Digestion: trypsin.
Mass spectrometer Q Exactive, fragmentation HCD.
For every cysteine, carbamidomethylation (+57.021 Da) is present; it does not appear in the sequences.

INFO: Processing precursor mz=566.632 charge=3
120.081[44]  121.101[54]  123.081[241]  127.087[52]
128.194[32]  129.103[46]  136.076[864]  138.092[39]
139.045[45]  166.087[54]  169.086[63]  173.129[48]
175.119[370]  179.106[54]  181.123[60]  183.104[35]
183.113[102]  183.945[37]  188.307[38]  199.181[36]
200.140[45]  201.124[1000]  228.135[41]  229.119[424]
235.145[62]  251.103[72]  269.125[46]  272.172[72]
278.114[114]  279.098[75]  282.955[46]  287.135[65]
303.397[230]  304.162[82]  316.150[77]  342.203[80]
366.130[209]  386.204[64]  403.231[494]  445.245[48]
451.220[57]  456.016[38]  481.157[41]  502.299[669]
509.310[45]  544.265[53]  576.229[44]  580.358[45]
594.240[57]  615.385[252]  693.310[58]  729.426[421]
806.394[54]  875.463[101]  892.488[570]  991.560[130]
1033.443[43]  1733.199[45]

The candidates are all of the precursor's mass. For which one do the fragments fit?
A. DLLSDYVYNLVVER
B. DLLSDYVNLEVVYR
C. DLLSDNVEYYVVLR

It is A, DLLSDYVYNLVVER. Matching the b and y ions to the spectrum gives 12 for A, 7 for B and 4 for C.

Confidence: almost certain, 99%
What each peak is: {"175.119": "y1", "304.162": "y2", "403.231": "y3", "502.299": "y4", "615.385": "y5", "729.426": "y6", "892.488": "y7", "991.560": "y8", "229.119": "b2", "342.203": "b3", "544.265": "b5", "806.394": "b7", "287.135": "y2-NH3", "386.204": "y3-NH3", "875.463": "y7-NH3", "201.124": "a2", "200.140": "NL-CO internal", "228.135": "NL internal", "251.103": "DY-CO internal", "278.114": "YN internal", "279.098": "DY internal", "316.150": "LSD internal", "366.130": "SDY internal", "136.076": "imm(Y)"}